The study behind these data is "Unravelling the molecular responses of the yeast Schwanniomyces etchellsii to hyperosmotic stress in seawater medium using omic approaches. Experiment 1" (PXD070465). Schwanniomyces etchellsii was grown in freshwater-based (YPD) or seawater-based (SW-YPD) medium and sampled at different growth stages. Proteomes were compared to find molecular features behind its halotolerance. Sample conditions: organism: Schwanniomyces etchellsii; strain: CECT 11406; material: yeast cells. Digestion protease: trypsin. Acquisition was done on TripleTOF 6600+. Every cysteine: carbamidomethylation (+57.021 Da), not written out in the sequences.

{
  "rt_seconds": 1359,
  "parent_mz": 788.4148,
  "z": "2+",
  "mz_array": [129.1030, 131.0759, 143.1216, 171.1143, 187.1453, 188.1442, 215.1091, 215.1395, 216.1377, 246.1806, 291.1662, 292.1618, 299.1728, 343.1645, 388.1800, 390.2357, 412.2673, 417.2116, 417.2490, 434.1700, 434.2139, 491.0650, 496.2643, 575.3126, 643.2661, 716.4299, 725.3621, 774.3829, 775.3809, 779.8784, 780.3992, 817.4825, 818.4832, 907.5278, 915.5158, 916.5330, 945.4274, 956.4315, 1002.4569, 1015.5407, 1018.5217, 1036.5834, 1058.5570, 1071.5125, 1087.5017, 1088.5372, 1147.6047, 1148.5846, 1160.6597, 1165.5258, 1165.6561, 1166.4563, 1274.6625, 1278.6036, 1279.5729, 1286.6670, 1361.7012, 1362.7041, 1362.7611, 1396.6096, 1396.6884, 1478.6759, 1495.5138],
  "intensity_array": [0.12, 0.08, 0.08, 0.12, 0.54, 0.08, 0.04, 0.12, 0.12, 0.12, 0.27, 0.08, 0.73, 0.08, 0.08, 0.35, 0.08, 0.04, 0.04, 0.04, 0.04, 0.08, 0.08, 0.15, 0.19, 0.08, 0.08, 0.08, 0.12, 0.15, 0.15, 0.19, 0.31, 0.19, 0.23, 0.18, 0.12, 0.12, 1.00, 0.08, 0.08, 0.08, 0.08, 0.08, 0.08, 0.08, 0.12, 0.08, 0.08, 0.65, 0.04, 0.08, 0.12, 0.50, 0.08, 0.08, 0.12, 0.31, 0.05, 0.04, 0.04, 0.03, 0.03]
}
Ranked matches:
* TLSDNEVTNLVVSGK | very strong
Monoisotopic mass: 1574.8152 Da; Matched intensity: 25%; Backbone bonds with an ion: 7 of 14; Order not shown by the fragments: T1-L2, D4-E6, N9-V11, S13-K15
Assigned peaks: {"y1-H2O": 129.1030, "a2": 187.1453, "b2": 215.1395, "y3": 291.1662, "internal NEV": 343.1645, "y4": 390.2357, "b6-NH3": 643.2661, "y7": 716.4299, "y8": 817.4825, "y9": 916.5330, "b9-H2O": 956.4315, "y12": 1274.6625, "y13": 1361.7012}
Probably mixed in: GIQLYGGNYDSYVK (2+), giving b2 171.1143, y2 246.1806, b3 299.1728, y8 945.4274, y9 1002.4569, y10 1165.5258, y11 1278.6036